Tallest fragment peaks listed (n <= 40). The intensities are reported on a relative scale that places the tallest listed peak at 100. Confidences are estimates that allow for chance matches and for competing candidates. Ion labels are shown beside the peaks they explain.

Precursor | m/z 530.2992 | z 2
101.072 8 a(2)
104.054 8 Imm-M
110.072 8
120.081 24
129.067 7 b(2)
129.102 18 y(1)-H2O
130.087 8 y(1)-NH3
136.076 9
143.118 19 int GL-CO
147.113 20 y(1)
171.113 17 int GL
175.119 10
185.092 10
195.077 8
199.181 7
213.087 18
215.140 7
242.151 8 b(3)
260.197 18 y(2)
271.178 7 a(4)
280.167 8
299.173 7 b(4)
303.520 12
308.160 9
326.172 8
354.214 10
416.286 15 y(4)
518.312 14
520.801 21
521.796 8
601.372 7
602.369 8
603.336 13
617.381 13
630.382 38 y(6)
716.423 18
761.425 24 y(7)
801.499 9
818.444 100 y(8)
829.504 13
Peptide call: AGLGMVDGVLK
Confidence in the match: 99%
Chemical formula: C46H82N12O14S | Theoretical neutral mass: 1058.5794 Da | Precursor mass error: +4.2 ppm | Explained intensity: 54% | Backbone bonds with an ion: 7 of 10 | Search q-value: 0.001 | Residues the ladder does not order: A1-G2, V6-D7, G8-V9

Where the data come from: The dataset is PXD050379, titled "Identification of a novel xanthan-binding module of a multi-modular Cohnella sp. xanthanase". This sample is of Cohnella sp. origin. The sample: strain: 56 VKM B-36720; genome: JAZDQE000000000; material: culture supernatant (secretome); extract: in-gel tryptic digest. Digestion of the proteins employed trypsin. MS instrument: Q Exactive HF | fragmentation: HCD.